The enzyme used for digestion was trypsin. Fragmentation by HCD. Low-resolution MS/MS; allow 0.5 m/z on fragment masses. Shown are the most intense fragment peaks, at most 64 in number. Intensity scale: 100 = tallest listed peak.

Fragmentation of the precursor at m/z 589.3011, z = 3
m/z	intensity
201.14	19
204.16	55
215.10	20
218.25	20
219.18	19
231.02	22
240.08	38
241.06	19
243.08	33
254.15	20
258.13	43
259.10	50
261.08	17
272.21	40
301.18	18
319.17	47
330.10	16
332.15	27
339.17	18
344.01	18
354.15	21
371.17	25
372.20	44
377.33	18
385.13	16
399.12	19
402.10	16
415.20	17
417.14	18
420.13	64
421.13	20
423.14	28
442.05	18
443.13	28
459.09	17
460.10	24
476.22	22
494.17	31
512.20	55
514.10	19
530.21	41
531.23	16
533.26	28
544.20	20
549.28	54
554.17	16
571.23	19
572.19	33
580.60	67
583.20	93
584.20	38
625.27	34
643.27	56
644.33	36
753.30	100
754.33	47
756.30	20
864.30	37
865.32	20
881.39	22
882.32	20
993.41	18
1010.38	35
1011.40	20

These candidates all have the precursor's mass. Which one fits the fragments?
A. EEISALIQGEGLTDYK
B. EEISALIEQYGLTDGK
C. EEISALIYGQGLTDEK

Choose B, EEISALIEQYGLTDGK.

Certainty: 99%
Ions assigned: y2 at 204.16; a2 at 231.02; b2 at 259.10; y3 at 319.17; b3-H2O at 354.15; b3 at 372.20; y7++ at 377.33; y4 at 420.13; y4 13C at 421.13; b8++ at 443.13; b4 at 459.09; b5-H2O at 512.20; b5 at 530.21; b5 13C at 531.23; y5 at 533.26; parent-H2O+++ at 583.20; b6-H2O at 625.27; b6 at 643.27; y7 at 753.30; b7 at 756.30; y8 at 881.39; y9-NH3 at 993.41; y9 at 1010.38; y9 13C at 1011.40